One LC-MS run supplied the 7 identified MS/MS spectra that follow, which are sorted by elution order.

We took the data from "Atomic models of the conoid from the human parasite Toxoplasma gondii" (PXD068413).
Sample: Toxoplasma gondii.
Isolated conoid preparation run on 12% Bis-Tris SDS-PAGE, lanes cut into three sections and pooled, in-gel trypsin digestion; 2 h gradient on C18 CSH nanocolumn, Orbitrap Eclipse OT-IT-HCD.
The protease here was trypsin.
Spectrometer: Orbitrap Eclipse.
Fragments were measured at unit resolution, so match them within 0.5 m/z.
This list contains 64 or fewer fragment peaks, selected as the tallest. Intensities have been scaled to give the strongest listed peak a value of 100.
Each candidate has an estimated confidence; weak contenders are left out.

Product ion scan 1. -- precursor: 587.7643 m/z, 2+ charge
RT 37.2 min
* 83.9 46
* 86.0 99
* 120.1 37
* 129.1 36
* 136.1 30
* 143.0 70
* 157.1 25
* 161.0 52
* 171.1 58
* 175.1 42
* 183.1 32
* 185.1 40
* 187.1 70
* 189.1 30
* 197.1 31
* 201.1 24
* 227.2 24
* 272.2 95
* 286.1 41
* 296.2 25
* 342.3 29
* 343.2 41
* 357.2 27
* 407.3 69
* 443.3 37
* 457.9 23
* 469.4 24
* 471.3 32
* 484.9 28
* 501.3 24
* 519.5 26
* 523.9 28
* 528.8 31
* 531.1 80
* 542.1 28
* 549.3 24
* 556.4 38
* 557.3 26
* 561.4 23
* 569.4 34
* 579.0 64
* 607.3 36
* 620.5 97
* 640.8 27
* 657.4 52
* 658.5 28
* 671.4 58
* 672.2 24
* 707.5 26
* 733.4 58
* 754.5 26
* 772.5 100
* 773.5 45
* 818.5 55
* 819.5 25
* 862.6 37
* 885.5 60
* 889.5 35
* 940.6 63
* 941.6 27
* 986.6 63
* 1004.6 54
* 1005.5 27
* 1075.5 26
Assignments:
y1: 175.1
y4: 556.4
y5: 671.4
y6: 818.5
y7: 889.5
y8: 1004.6
y9: 1075.5
b2: 171.1
b3: 286.1
b4: 357.2
y1-H2O: 157.1
a2: 143.0
precursor-H2O++: 579.0
imm(F): 120.1
imm(Y): 136.1
y5 isotope: 672.2
y6 isotope: 819.5
y8 isotope: 1005.5
Candidate peptides: {"VADAFDAM[+15.9949]YR": "99%"}
Calculated mass: 1173.5125 Da; Taxon: Toxoplasma gondii

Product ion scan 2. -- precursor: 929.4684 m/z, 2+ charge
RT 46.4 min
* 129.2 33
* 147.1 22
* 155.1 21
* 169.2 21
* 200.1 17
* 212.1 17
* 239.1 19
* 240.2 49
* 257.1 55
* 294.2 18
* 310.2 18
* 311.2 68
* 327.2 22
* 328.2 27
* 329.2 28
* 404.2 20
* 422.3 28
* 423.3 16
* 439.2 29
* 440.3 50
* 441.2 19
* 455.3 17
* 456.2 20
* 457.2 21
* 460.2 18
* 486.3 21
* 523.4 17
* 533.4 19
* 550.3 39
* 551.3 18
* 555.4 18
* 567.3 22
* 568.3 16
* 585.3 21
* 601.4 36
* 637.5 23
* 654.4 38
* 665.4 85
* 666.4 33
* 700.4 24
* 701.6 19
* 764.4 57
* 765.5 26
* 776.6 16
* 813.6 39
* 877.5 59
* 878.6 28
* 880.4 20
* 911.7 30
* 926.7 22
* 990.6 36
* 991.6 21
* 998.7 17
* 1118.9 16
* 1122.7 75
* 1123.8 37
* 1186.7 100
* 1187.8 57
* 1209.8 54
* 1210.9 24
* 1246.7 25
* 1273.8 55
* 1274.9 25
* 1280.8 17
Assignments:
y1: 147.1
y2: 294.2
y3: 422.3
y4: 550.3
y5: 665.4
y6: 764.4
y7: 877.5
y8: 990.6
y10: 1186.7
y11: 1273.8
y11++: 637.5
b3: 329.2
b4: 457.2
b5: 585.3
y1-H2O: 129.2
y3-H2O: 404.2
y4-NH3: 533.4
b3-H2O: 311.2
b4-H2O: 439.2
b4-NH3: 440.3
b5-H2O: 567.3
b6-H2O: 654.4
b4-NH3 isotope: 441.2
y4 isotope: 551.3
y5 isotope: 666.4
y6 isotope: 765.5
y7 isotope: 878.6
y8 isotope: 991.6
y10 isotope: 1187.8
y11 isotope: 1274.9
Candidate peptides: {"EAQQQSPVILVDQQM[+15.9949]K": "99%"}
Calculated mass: 1856.9302 Da; Taxon: Toxoplasma gondii

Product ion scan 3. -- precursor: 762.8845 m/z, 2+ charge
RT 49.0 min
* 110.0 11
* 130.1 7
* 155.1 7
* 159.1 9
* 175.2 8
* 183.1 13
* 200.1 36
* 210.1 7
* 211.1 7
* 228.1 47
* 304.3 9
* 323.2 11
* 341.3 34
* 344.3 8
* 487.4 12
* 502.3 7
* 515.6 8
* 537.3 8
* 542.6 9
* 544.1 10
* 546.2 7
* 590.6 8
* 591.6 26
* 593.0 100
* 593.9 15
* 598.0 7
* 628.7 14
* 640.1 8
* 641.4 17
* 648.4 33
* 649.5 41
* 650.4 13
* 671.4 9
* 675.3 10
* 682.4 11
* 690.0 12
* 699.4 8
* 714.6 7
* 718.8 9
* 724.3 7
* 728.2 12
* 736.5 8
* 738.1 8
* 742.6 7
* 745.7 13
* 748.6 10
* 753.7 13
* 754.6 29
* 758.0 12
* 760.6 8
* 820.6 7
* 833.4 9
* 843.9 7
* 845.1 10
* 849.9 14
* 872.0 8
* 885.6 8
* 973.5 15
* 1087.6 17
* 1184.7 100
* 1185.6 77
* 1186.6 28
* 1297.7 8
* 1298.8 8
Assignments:
y1: 175.2
y2: 304.3
y5: 591.6
y6: 648.4
y9: 973.5
y9++: 487.4
y11: 1087.6
y12: 1184.7
y12++: 593.0
y13: 1297.7
b2: 228.1
b3: 341.3
b7: 649.5
y14-H2O++: 690.0
b2-H2O: 210.1
b3-H2O: 323.2
a2: 200.1
b7 isotope: 650.4
y12 isotope: 1185.6
Candidate peptides: {"QVLPGGPLDGTGEER": "99%"}
Calculated mass: 1523.7580 Da; Taxon: Toxoplasma gondii

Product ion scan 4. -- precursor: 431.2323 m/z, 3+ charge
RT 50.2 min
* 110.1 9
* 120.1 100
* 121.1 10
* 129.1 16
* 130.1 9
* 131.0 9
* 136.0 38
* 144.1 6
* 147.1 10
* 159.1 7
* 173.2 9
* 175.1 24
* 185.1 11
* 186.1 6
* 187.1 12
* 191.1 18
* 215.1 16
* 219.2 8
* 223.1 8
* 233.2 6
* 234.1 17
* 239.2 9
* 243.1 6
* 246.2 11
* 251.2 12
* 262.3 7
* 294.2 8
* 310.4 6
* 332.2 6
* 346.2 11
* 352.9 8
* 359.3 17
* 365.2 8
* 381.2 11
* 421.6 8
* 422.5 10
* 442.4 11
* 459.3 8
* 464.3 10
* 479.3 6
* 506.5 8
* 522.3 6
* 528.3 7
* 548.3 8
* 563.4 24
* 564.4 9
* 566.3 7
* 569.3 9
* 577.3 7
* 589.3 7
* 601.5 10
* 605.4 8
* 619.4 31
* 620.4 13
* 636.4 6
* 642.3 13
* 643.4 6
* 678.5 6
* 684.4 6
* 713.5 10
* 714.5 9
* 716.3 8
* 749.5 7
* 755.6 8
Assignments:
y1: 175.1
y2: 246.2
y3: 359.3
y5: 563.4
b2: 251.2
b4: 479.3
b5: 566.3
b6++: 365.2
b2-H2O: 233.2
b3-H2O: 332.2
b5-H2O: 548.3
a2: 223.1
imm(H): 110.1
imm(F): 120.1
imm(Y): 136.0
y5 isotope: 564.4
Candidate peptides: {"HLVESYGFLAR": "99%"}
Calculated mass: 1290.6721 Da; Taxon: Toxoplasma gondii

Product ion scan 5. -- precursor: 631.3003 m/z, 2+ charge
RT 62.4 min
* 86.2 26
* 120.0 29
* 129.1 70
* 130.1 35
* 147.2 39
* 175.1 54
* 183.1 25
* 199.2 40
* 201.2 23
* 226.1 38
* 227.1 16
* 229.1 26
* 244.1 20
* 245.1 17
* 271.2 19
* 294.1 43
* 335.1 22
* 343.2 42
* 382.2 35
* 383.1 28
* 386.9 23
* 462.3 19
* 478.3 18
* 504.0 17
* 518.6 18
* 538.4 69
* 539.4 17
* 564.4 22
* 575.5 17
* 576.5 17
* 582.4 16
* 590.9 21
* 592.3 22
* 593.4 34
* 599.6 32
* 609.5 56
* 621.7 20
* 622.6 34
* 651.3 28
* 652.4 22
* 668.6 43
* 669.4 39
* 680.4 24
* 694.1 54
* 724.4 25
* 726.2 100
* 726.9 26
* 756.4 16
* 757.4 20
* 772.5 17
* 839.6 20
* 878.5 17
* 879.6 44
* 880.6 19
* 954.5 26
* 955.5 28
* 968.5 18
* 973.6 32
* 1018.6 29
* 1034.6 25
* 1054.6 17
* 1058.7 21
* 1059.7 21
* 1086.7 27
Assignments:
y1: 147.2
y2: 294.1
y4: 538.4
y5: 609.5
y6: 756.4
y8: 1018.6
b2: 244.1
b6: 724.4
b8: 968.5
y1-H2O: 129.1
y5-NH3: 592.3
b2-H2O: 226.1
a4: 478.3
precursor-H2O++: 622.6
imm(F): 120.0
y4 isotope: 539.4
Candidate peptides: {"DKDM[+15.9949]FAPFFK": "99%"}
Calculated mass: 1260.5849 Da; Taxon: Toxoplasma gondii

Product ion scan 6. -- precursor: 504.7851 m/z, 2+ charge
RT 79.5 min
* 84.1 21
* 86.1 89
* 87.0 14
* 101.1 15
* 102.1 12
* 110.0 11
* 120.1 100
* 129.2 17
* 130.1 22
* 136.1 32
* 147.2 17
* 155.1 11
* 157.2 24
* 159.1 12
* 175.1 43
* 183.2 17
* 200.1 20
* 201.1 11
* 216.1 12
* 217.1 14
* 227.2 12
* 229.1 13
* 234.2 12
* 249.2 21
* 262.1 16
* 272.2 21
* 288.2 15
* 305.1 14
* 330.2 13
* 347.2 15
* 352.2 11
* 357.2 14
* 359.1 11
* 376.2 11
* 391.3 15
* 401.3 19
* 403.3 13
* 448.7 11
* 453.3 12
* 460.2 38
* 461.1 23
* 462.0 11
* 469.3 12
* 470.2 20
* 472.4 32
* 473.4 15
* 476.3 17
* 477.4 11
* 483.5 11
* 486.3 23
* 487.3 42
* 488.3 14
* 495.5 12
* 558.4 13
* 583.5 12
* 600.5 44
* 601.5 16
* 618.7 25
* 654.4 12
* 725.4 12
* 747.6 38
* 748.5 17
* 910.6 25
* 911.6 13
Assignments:
y1: 175.1
y2: 288.2
y3: 401.3
y4: 472.4
y5: 600.5
y6: 747.6
y8++: 476.3
b3: 262.1
y1-H2O: 157.2
b4-H2O: 391.3
a3: 234.2
imm(L/I): 86.1
imm(F): 120.1
y5 isotope: 601.5
y6 isotope: 748.5
Candidate peptides: {"GGFFQALLR": "99%"}
Calculated mass: 1007.5553 Da; Taxon: Toxoplasma gondii

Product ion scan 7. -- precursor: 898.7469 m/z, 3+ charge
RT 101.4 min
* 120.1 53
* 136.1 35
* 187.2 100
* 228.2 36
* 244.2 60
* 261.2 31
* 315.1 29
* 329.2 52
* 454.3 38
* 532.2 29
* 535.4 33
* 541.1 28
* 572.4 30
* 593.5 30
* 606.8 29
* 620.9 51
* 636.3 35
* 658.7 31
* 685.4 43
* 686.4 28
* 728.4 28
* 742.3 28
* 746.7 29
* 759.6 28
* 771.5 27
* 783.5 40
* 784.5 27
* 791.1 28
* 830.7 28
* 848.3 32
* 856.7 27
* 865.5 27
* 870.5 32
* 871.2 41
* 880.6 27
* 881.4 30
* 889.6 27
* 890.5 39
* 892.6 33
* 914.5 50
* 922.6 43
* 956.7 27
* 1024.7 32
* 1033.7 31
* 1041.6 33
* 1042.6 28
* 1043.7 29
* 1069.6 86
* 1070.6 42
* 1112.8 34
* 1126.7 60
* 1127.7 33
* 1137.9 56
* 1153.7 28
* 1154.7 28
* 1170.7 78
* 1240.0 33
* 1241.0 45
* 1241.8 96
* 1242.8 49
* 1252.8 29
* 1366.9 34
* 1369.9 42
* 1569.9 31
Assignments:
y5: 636.3
y6: 783.5
y8: 1041.6
y9: 1112.8
y10: 1241.8
y20++: 1170.7
b9: 1033.7
b12: 1366.9
b17++: 956.7
imm(F): 120.1
imm(Y): 136.1
y10 isotope: 1242.8
Candidate peptides: {"QLLGEYSEIFGESEAEEFNSM[+15.9949]LR": "99%"}
Calculated mass: 2693.2167 Da; Taxon: Toxoplasma gondii